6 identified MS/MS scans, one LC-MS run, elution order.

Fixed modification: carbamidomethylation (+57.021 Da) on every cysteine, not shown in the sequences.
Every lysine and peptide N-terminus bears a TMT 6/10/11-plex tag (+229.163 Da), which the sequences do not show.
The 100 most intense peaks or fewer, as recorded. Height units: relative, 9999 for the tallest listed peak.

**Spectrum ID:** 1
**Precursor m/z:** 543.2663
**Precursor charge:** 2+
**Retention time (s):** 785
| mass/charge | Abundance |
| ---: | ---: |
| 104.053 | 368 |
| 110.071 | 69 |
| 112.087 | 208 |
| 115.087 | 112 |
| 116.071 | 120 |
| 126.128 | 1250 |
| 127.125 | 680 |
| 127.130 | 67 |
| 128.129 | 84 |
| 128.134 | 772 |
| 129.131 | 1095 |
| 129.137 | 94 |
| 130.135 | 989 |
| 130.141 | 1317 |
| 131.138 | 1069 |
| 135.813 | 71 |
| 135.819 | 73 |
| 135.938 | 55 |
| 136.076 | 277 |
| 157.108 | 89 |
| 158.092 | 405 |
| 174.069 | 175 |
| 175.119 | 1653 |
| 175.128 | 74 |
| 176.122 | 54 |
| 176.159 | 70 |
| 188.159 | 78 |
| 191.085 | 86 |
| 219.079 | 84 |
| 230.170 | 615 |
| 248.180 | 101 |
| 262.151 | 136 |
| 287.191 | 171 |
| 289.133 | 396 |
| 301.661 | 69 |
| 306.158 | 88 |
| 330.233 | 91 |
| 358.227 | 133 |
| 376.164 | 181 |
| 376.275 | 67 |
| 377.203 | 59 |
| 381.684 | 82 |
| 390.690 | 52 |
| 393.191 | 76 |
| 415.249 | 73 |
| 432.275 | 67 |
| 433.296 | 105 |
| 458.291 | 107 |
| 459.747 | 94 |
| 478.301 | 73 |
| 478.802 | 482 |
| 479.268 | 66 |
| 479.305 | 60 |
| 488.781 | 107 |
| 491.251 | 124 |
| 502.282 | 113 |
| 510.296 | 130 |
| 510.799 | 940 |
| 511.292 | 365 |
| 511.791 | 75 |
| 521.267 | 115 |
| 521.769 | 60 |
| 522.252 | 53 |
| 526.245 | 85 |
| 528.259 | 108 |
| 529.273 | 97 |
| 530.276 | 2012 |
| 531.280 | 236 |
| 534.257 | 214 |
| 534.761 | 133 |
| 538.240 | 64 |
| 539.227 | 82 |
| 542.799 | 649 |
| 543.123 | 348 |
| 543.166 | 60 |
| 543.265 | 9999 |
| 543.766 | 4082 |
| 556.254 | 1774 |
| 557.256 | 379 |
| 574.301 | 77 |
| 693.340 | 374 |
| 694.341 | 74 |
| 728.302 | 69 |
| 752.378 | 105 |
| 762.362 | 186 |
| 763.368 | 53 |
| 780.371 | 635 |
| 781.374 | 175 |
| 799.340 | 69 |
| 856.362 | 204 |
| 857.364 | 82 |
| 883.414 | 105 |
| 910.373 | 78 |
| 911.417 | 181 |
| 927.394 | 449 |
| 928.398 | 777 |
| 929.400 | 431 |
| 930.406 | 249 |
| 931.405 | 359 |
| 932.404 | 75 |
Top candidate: GAGDYSMR (0.99)
Mods: only the fixed ones; Formula: C42[13C]4H73N12[15N]O15S; Error: +0.6 ppm; Bond coverage: 7 of 7
Fragment matches: M immonium = 104.053, R-NH3 immonium = 112.087, tag reporter = 126.128, tag reporter = 127.125, tag reporter = 127.130, tag reporter = 128.129, tag reporter = 128.134, tag reporter = 129.131, tag reporter = 129.137, tag reporter = 130.135, tag reporter = 130.141, tag reporter = 131.138, Y immonium = 136.076, y1-H2O = 157.108, y1-NH3 = 158.092, y1 = 175.119, y1 isotope = 176.122, internal SM-CO = 191.085, internal SM = 219.079, intact tag = 230.170, b1 = 287.191, y2-NH3 = 289.133, y2 = 306.158, a2 = 330.233, b2 = 358.227, y3-NH3 = 376.164, y3 = 393.191, b3 = 415.249, a4 = 502.282, b4 = 530.276, b4 isotope = 531.280, prec-H2O++ = 534.257, prec-H2O++ isotope = 534.761, y4-H2O = 538.240, y4-NH3 = 539.227, prec++ = 543.265, prec++ isotope = 543.766, y4 = 556.254, y4 isotope = 557.256, b5 = 693.340, b5 isotope = 694.341, y6 = 728.302, a6 = 752.378, b6-H2O = 762.362, b6-H2O isotope = 763.368, b6 = 780.371, b6 isotope = 781.374, y7 = 799.340, a7 = 883.414, b7 = 911.417

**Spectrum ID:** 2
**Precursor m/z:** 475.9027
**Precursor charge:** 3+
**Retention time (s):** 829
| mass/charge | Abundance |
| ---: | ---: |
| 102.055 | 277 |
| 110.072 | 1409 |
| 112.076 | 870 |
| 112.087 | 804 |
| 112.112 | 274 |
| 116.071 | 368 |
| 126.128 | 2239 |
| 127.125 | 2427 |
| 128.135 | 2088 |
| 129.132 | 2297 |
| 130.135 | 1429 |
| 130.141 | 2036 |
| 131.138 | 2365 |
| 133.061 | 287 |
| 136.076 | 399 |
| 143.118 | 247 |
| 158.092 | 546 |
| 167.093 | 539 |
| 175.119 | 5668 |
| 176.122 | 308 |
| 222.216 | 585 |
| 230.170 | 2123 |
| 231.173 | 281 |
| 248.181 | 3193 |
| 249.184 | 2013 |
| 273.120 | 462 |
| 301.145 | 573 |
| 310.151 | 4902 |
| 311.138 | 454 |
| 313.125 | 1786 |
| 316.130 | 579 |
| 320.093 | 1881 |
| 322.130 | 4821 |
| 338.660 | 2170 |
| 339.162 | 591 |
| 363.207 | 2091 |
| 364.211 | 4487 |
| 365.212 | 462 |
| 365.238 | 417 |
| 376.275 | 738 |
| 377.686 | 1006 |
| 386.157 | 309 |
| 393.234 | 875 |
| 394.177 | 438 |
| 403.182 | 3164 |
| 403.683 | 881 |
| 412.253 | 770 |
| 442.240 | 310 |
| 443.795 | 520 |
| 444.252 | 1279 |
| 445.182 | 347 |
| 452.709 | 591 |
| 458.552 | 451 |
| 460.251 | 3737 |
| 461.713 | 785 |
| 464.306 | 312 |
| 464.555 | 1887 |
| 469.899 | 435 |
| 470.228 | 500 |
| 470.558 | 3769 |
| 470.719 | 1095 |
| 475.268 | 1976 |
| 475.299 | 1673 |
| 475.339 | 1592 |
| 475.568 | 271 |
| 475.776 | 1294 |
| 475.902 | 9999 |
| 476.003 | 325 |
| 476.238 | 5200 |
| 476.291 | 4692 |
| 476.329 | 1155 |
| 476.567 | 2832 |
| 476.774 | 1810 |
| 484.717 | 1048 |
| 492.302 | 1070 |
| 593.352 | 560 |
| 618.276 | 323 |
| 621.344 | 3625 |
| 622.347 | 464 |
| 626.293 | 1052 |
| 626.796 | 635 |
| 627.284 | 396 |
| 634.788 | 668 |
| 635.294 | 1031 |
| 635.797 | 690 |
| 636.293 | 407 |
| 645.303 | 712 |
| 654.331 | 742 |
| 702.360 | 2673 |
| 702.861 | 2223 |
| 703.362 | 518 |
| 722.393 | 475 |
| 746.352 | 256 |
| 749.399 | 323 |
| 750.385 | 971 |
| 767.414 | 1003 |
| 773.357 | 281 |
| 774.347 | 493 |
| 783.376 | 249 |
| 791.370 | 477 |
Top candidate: YVEEGHGIDR with a sodium ion in place of a proton (+21.982 Da); the site is not settled (0.90)
Fragment matches: E immonium = 102.055, H immonium = 110.072, R-NH3 immonium = 112.087, tag reporter = 126.128, tag reporter = 127.125, tag reporter = 128.135, tag reporter = 129.132, tag reporter = 130.135, tag reporter = 130.141, tag reporter = 131.138, Y immonium = 136.076, y1-NH3 = 158.092, y1 = 175.119, y1 isotope = 176.122, intact tag = 230.170, intact tag isotope = 231.173, y5-H2O++ = 301.145, y5++ = 310.151, y6++ = 338.660, y6++ isotope = 339.162, a1 = 365.238, b1 = 393.234, y7-H2O++ = 394.177, y7++ = 403.182, y7++ isotope = 403.683, internal HGID(na) = 445.182, a2 = 464.306, prec-H2O+++ = 469.899, prec-NH3+++ = 470.228, prec+++ = 475.902, prec+++ isotope = 476.238, b2 = 492.302, a3 = 593.352, b3 = 621.344, b3 isotope = 622.347, b9++ = 626.293, b9++ isotope = 626.796, a4 = 722.393, b4 = 750.385

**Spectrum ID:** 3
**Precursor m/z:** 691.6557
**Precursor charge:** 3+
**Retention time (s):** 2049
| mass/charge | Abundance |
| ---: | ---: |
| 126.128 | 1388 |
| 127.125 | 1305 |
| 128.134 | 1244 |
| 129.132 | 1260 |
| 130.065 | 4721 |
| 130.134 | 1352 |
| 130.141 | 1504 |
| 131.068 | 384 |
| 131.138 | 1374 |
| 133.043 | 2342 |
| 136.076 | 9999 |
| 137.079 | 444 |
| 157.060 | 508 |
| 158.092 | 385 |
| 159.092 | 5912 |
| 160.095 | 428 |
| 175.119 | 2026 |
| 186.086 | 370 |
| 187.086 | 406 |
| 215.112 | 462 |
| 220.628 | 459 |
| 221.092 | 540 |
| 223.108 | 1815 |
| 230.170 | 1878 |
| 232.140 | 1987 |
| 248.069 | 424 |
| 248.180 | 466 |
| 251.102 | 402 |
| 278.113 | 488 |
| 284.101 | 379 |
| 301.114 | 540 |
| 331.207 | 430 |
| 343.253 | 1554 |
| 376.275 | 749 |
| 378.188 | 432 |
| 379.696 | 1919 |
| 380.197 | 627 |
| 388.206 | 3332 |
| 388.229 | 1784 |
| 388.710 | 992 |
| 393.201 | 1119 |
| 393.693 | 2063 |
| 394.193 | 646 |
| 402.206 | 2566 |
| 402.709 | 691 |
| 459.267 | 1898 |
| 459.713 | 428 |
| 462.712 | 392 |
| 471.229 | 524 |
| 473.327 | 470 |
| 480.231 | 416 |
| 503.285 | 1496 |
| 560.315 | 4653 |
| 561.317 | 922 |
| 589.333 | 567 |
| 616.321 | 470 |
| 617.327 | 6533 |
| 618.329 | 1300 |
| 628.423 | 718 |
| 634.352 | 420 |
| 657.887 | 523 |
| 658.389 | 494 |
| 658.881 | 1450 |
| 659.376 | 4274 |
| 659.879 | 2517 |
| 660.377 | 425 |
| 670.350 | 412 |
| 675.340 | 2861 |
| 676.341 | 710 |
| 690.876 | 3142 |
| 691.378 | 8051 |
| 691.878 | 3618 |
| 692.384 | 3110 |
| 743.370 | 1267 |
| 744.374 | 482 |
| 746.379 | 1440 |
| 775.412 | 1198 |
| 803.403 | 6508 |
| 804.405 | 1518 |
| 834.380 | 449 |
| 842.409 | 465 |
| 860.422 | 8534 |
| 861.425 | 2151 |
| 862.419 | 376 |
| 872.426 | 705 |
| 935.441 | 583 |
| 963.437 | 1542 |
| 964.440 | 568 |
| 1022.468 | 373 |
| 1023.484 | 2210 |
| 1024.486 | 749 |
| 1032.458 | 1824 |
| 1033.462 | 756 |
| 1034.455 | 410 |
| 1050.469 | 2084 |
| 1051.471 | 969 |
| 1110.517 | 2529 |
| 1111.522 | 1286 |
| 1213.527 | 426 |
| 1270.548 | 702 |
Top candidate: LCNWCSYGGADTAGVGR (0.99)
Mods: only the fixed ones; Formula: C84[13C]4H134N25[15N]O28S2; Error: +2.2 ppm; Bond coverage: 16 of 16
Fragment matches: tag reporter = 126.128, tag reporter = 127.125, tag reporter = 128.134, tag reporter = 129.132, tag reporter = 130.134, tag reporter = 130.141, tag reporter = 131.138, C(cam) immonium = 133.043, Y immonium = 136.076, Y immonium isotope = 137.079, y1-NH3 = 158.092, W immonium = 159.092, W immonium isotope = 160.095, y1 = 175.119, internal GGA = 186.086, y2-NH3 = 215.112, internal YG = 221.092, internal SY-CO = 223.108, intact tag = 230.170, y2 = 232.140, internal CS = 248.069, internal SY = 251.102, internal YGG = 278.113, internal GGAD = 301.114, y3 = 331.207, b1 = 343.253, y4 = 388.229, y9-H2O++ = 393.201, y9-NH3++ = 393.693, y9-NH3++ isotope = 394.193, y9++ = 402.206, y9++ isotope = 402.709, y5 = 459.267, b2 = 503.285, y6 = 560.315, y6 isotope = 561.317, a3 = 589.333, b3 = 617.327, b3 isotope = 618.329, y7 = 675.340, y7 isotope = 676.341, y8 = 746.379, a4 = 775.412, b4 = 803.403, b4 isotope = 804.405, y10-H2O = 842.409, y10 = 860.422, y10 isotope = 861.425, a5 = 935.441, b5 = 963.437, b5 isotope = 964.440, a6 = 1022.468, y11 = 1023.484, y11 isotope = 1024.486, b6-H2O = 1032.458, b6-H2O isotope = 1033.462, b6 = 1050.469, b6 isotope = 1051.471, y12 = 1110.517, y12 isotope = 1111.522, b7 = 1213.527, b8 = 1270.548

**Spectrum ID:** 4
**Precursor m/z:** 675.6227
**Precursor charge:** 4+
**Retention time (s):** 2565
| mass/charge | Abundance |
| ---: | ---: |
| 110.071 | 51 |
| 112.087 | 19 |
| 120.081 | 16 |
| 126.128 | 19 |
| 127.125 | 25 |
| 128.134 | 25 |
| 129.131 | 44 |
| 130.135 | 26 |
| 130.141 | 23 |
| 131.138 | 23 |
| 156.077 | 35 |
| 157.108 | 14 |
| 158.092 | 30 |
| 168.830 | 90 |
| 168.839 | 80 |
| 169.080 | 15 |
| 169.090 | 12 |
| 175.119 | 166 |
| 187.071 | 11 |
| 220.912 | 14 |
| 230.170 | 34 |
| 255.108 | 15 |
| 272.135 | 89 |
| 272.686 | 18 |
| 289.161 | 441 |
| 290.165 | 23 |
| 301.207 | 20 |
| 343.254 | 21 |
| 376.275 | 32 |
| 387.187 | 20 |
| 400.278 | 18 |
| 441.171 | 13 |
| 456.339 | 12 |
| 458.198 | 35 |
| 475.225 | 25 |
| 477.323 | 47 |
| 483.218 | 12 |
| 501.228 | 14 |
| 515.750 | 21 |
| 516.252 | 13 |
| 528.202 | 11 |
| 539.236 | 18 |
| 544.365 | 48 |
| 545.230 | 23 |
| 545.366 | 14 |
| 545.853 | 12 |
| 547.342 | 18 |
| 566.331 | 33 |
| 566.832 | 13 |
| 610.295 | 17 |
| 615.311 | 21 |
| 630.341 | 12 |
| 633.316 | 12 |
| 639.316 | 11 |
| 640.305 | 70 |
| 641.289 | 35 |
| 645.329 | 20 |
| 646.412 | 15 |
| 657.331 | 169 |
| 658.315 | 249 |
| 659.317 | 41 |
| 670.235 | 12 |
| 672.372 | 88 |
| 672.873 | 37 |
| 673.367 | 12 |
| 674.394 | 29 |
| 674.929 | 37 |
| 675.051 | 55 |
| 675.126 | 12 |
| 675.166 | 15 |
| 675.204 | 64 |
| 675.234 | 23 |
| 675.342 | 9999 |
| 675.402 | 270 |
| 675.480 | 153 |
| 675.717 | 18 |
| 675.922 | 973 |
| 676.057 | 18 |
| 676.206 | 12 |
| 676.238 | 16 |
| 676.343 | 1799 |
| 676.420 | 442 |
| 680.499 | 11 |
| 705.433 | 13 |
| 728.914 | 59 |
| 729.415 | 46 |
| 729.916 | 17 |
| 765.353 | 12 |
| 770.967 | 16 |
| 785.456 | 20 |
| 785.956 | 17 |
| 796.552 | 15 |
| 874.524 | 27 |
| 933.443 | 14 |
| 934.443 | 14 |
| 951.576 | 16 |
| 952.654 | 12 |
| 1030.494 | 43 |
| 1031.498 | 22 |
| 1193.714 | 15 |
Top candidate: KPDAFNPDLIVPVYHEETR with an M+1 precursor (0.99)
Mods: only the fixed ones; Formula: C118[13C]8H194N28[15N]2O35; Bond coverage: 7 of 18
Fragment matches: H immonium = 110.071, R-NH3 immonium = 112.087, F immonium = 120.081, tag reporter = 126.128, tag reporter = 127.125, tag reporter = 128.134, tag reporter = 129.131, tag reporter = 130.135, tag reporter = 130.141, tag reporter = 131.138, y1-H2O = 157.108, y1-NH3 = 158.092, y1 = 175.119, intact tag = 230.170, y8++ = 515.750, y8++ isotope = 516.252, b6++ = 566.331, b6++ isotope = 566.832, b8++ = 672.372, b8++ isotope = 672.873, b9++ = 728.914, b9++ isotope = 729.415, b9++ 2nd isotope = 729.916, b10++ = 785.456, b10++ isotope = 785.956, y7 = 933.443, y7 isotope = 934.443, y8 = 1030.494, y8 isotope = 1031.498

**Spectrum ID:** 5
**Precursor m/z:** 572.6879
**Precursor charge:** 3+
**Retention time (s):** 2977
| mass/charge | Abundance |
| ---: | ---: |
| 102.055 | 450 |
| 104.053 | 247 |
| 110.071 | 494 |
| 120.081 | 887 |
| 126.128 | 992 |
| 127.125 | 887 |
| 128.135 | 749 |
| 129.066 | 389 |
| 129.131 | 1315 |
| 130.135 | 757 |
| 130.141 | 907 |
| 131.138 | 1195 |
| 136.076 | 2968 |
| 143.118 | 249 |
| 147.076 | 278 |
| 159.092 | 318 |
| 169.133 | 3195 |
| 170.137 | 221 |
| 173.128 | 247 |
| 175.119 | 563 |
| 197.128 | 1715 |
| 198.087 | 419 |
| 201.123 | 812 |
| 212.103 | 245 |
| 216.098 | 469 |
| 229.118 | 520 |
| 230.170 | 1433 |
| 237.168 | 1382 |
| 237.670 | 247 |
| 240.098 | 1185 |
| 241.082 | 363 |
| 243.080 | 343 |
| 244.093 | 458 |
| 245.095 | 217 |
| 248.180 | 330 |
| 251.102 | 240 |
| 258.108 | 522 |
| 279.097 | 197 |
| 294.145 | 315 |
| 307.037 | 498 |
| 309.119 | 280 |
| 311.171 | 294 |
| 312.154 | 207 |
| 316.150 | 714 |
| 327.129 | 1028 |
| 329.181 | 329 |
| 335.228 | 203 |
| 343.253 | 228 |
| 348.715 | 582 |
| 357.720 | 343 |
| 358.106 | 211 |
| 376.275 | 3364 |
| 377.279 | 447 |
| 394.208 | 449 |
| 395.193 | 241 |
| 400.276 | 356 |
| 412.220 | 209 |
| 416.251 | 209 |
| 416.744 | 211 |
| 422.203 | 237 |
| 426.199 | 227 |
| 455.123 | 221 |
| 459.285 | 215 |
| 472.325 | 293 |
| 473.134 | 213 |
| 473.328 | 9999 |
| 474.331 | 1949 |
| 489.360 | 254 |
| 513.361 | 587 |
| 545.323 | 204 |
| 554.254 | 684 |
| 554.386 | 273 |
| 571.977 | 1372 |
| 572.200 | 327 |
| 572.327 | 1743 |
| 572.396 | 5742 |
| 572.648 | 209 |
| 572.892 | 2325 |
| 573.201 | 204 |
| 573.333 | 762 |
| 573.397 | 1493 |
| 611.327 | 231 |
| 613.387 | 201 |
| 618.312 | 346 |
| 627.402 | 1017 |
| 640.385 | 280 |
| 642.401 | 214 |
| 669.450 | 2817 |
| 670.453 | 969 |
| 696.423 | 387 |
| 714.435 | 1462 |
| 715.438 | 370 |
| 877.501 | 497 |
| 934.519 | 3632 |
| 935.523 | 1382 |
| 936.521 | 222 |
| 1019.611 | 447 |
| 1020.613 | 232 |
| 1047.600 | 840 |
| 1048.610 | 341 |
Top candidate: GLLNSYGLPVPK (0.99)
Mods: only the fixed ones; Formula: C75[13C]8H136N16[15N]2O20; Error: +1.8 ppm; Bond coverage: 9 of 11
Fragment matches: tag reporter = 126.128, tag reporter = 127.125, tag reporter = 128.135, tag reporter = 129.131, tag reporter = 130.135, tag reporter = 130.141, tag reporter = 131.138, Y immonium = 136.076, internal PV-CO = 169.133, internal PV-CO isotope = 170.137, internal PV = 197.128, intact tag = 230.170, y2++ = 237.168, y2++ isotope = 237.670, internal SY = 251.102, y4++ = 335.228, y1 = 376.275, y1 isotope = 377.279, b2 = 400.276, y2 = 473.328, y2 isotope = 474.331, b3 = 513.361, y3-H2O = 554.386, b4 = 627.402, y4 = 669.450, y4 isotope = 670.453, b5-H2O = 696.423, b5 = 714.435, b5 isotope = 715.438, b6 = 877.501, b7 = 934.519, b7 isotope = 935.523, b7 2nd isotope = 936.521, a8 = 1019.611, a8 isotope = 1020.613, b8 = 1047.600, b8 isotope = 1048.610

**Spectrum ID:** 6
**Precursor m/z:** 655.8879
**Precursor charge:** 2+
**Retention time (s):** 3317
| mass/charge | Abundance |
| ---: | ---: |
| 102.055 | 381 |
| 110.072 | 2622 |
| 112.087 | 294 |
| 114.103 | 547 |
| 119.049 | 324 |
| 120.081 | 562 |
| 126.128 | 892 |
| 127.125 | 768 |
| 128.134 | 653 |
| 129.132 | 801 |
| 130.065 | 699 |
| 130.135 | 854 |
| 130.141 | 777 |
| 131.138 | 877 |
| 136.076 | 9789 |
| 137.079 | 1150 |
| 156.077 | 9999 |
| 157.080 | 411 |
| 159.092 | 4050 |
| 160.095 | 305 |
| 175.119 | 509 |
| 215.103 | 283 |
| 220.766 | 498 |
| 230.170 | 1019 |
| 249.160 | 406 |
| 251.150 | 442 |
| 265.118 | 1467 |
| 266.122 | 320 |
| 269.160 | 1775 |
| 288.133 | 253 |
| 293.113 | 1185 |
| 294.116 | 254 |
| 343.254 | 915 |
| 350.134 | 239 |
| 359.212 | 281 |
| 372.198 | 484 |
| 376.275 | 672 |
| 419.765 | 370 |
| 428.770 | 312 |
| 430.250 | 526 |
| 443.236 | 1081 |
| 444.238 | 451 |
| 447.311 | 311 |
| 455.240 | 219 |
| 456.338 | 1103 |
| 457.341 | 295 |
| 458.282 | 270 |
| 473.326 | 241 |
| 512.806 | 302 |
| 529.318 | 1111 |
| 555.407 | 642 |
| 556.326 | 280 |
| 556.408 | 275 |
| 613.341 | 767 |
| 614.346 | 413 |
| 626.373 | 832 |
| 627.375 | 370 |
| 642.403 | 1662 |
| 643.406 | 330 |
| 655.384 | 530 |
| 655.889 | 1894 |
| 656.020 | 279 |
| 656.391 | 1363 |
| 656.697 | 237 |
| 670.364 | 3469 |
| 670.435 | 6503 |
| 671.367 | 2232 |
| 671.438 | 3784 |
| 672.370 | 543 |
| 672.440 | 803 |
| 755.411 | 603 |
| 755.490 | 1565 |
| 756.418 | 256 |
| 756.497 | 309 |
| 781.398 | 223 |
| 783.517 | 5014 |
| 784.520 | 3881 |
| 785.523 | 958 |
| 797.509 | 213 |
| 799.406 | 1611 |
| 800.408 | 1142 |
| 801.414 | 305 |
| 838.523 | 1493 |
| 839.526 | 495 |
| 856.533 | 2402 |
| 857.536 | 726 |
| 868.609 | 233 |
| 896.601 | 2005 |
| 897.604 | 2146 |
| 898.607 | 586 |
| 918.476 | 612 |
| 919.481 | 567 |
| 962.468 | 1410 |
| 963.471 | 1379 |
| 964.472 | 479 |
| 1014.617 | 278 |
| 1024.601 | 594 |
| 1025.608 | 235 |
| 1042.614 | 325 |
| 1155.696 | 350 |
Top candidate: EAVLLTWLH (0.99)
Mods: only the fixed ones; Formula: C60[13C]4H100N13[15N]O15; Error: +1.2 ppm; Bond coverage: 8 of 8
Fragment matches: E immonium = 102.055, H immonium = 110.072, tag reporter = 126.128, tag reporter = 127.125, tag reporter = 128.134, tag reporter = 129.132, tag reporter = 130.135, tag reporter = 130.141, tag reporter = 131.138, y1 = 156.077, y1 isotope = 157.080, W immonium = 159.092, W immonium isotope = 160.095, intact tag = 230.170, y2-H2O = 251.150, y2 = 269.160, b1 = 359.212, b2 = 430.250, y3 = 455.240, b3 = 529.318, b4 = 642.403, b4 isotope = 643.406, prec++ = 655.889, prec++ isotope = 656.391, b5 = 755.490, b5 isotope = 756.497, b6-H2O = 838.523, b6-H2O isotope = 839.526, b6 = 856.533, b6 isotope = 857.536, a7 = 1014.617, b7-H2O = 1024.601, b7-H2O isotope = 1025.608, b7 = 1042.614, b8 = 1155.696

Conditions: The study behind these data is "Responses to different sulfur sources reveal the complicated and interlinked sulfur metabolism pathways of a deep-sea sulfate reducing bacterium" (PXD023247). Sample origin: Oceanidesulfovibrio marinus. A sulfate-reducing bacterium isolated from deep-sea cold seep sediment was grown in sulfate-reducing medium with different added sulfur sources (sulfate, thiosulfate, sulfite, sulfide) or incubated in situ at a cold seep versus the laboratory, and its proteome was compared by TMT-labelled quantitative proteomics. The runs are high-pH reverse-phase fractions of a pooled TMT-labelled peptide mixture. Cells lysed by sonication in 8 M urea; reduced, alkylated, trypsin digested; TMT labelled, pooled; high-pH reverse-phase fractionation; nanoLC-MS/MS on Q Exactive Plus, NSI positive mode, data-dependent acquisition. The sample: run type: fraction series; strain: CS1; material: cells. Proteins were proteolysed with trypsin. Mass spectrometer: Q Exactive Plus. Fragmentation method: HCD.